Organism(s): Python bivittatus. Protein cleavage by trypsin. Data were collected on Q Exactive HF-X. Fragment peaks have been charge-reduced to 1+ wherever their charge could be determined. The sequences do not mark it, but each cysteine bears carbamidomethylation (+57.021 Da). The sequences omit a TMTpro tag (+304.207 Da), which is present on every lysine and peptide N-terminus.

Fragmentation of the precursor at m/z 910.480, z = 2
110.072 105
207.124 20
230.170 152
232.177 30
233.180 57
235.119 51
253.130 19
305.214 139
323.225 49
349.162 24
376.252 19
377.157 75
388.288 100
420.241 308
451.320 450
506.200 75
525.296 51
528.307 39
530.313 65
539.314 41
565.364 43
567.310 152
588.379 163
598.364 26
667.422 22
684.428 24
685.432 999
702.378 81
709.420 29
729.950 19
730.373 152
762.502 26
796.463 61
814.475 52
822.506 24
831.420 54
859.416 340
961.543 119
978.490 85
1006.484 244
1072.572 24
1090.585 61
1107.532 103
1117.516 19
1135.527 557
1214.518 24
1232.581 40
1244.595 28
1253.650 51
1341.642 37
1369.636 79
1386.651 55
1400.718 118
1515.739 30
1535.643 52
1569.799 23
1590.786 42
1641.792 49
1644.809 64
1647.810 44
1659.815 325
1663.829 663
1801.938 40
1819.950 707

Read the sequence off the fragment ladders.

Precursor at m/z 910.480 and 2+, hence neutral mass 1818.945 Da.

y series from the C-terminal end, starting value H2O + H+ (19.018):
y1 451.320: +432.302 = K(+304.21)
y2 588.379: +137.059 = H
y3 685.432: +97.053 = P
y4 814.475: +129.043 = E
y5 961.543: +147.068 = F
y6 1090.585: +129.042 = E
y7 1253.650: +163.065 = Y
y8 1400.718: +147.068 = F
Intact peptide (MH+) less the final y ion: 419.23 = D with the terminal +304.21

b series, read from the N-terminus, beginning at a proton (1.007):
b1 420.241: +419.234 = D with the terminal +304.21
b2 567.310: +147.069 = F
b3 730.373: +163.063 = Y
b4 859.416: +129.043 = E
b5 1006.484: +147.068 = F
b6 1135.527: +129.043 = E
b7 1232.581: +97.054 = P
b8 1369.636: +137.055 = H
Spacing between the final b ion and MH+ minus water: 432.31 = K(+304.21)

The peptide matched here is DFYEFEPHK; its mass is calculated as 1818.944 Da.

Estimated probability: 99%
Fragment assignments:
451.320  y1
588.379  y2
685.432  y3
814.475  y4
961.543  y5
1090.585  y6
1253.650  y7
1400.718  y8
420.241  b1
567.310  b2
730.373  b3
859.416  b4
1006.484  b5
1135.527  b6
1232.581  b7
1369.636  b8
667.422  y3-H2O
796.463  y4-H2O
1072.572  y6-H2O
1117.516  b6-H2O
539.314  a2
702.378  a3
831.420  a4
978.490  a5
1107.532  a6
1341.642  a8
1819.950  prec
207.124  int(PH-CO)
235.119  int(PH)
110.072  Imm-H
305.214  intact tag